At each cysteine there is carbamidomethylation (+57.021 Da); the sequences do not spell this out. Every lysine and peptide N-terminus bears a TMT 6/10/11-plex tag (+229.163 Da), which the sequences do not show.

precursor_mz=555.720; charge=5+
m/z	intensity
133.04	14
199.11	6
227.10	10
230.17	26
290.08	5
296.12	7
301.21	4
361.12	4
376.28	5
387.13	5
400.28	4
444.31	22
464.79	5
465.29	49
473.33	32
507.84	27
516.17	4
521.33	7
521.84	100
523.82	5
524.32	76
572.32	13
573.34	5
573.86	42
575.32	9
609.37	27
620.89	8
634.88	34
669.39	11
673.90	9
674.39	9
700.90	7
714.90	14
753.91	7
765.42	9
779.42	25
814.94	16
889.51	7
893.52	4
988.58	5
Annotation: 376.28 (y1); 473.33 (y2); 444.31 (y4²⁺); 524.32 (y5²⁺); 573.86 (y6²⁺); 609.37 (y7²⁺); 673.90 (y8²⁺); 753.91 (y9²⁺); 301.21 (b1); 400.28 (b2); 572.32 (b4); 465.29 (b5²⁺); 521.84 (b6²⁺); 634.88 (b8²⁺); 714.90 (b9²⁺); 779.42 (b10²⁺); 814.94 (b11²⁺); 199.11 (int PE-CO); 227.10 (int PE); 290.08 (int EC); 361.12 (int CEA); 387.13 (int PEC); 516.17 (int PECE); 575.32 (int CGK); 133.04 (Imm-C(cam)); 230.17 (cleaved tag); 674.39 (y8²⁺+i)
Possible sequences:
- AVGDKLPECEAVCGKPK (99%)
Modifications: only the fixed ones
Explained intensity: 84%
Backbone bonds with an ion: 13 of 16
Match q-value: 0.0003
Residues whose order the peaks leave open: G3-D4, P7-E8, G14-K15

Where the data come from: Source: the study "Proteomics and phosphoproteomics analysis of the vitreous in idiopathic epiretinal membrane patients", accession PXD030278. Source species: Homo sapiens. Protein cleavage by trypsin. Instrument: Orbitrap Exploris 480, HCD.